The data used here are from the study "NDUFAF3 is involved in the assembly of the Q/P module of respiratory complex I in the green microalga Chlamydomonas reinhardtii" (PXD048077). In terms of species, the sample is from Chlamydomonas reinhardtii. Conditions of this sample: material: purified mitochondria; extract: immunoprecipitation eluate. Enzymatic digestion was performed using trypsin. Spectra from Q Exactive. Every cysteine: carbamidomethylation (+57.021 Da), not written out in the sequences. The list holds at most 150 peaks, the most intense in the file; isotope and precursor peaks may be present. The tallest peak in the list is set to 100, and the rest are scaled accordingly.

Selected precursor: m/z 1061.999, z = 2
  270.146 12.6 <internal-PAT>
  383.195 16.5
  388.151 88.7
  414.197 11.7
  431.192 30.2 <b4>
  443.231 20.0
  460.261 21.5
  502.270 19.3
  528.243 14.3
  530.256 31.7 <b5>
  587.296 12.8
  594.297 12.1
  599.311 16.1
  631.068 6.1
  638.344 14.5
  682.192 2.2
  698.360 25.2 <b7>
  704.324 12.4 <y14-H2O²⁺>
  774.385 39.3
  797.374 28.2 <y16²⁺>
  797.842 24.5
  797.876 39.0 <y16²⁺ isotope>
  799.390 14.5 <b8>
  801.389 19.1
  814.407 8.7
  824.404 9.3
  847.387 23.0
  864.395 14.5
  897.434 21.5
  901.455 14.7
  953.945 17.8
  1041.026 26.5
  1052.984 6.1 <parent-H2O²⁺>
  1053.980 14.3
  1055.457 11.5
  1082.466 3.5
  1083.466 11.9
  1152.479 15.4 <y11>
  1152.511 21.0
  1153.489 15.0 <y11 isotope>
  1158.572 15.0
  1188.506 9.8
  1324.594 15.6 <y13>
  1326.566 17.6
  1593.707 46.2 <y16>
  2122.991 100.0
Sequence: AFDPVPATTAADSNGDVSTMR (confidence 90%)
PTMs: none; Formula: C88H139N25O34S; Matched intensity: 30%; Backbone bonds with an ion: 5 of 20; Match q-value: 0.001; Measured neutral mass: 2121.983 Da; Residues the ladder does not order: A1-P4, P6-A7, T9-A10, A11-R21